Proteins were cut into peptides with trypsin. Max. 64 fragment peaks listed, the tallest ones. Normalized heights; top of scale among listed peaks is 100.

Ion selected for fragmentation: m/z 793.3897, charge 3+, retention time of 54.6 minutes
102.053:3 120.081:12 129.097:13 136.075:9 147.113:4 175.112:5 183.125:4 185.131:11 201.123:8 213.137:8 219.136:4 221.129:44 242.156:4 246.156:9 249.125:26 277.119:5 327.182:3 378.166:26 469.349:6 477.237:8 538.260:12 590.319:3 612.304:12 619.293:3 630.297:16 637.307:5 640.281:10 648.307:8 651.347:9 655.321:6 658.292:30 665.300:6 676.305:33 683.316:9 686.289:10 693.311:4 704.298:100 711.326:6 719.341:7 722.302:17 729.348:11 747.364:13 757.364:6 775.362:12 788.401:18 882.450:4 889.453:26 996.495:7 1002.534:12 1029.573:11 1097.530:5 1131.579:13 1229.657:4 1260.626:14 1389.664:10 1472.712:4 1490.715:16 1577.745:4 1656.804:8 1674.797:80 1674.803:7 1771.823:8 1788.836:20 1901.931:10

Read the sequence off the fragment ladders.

Precursor at m/z 793.3897 and 3+, hence neutral mass 2377.147 Da.

y ladder from the C-terminus, baseline water + proton = 19.018:
y2 246.156: +227.138 = perhaps A + R, or L/I + N, or Q + V (order unknown)
y4 538.260: +292.104 = perhaps E + Y (order unknown)
y5 651.347: +113.087 = L/I
y6 788.401: +137.054 = H
y7 889.453: +101.052 = T
y8 1002.534: +113.081 = L/I
y9 1131.579: +129.045 = E
y10 1260.626: +129.047 = E
y11 1389.664: +129.038 = E
y12 1490.715: +101.051 = T
y13 1577.745: +87.030 = S
y14 1674.797: +97.052 = P
y15 1788.836: +114.039 = N
y16 1901.931: +113.095 = L/I
MH+ minus the last y ion: 476.22 = a stretch of undetermined residues

b ladder from the N-terminus, baseline proton = 1.007:
b2 249.125: +248.118 = perhaps F + T (order unknown)
b3 378.166: +129.041 = E
b4 477.237: +99.071 = V
b5 590.319: +113.082 = L/I

The steps fix [248.118 Da]EVLNPSTEEELTHL[292.104 Da][227.138 Da], where a mass stands for residues that they leave open. Any L could be I.

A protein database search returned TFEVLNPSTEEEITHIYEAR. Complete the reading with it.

Gap 248.118 -> TF (248.116)
Gap 292.104 -> YE (292.106)
Gap 227.138 -> AR (227.138)
Its calculated mass is 2377.144 Da, and the precursor gives 2377.147.

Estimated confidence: 99%
Matched peaks: imm(F) 120.081 | imm(Y) 136.075 | a(2) 221.129 | y(2) 246.156 | b(2) 249.125 | internal-FE 277.119 | b(3) 378.166 | b(4) 477.237 | y(4) 538.260 | b(5) 590.319 | y(5) 651.347 | y(6) 788.401 | y(7) 889.453 | y(8) 1002.534 | y(9) 1131.579 | y(10) 1260.626 | y(11) 1389.664 | y(12)-H2O 1472.712 | y(12) 1490.715 | y(13) 1577.745 | y(14) 1674.797 | y(15)-NH3 1771.823 | y(15) 1788.836 | y(16) 1901.931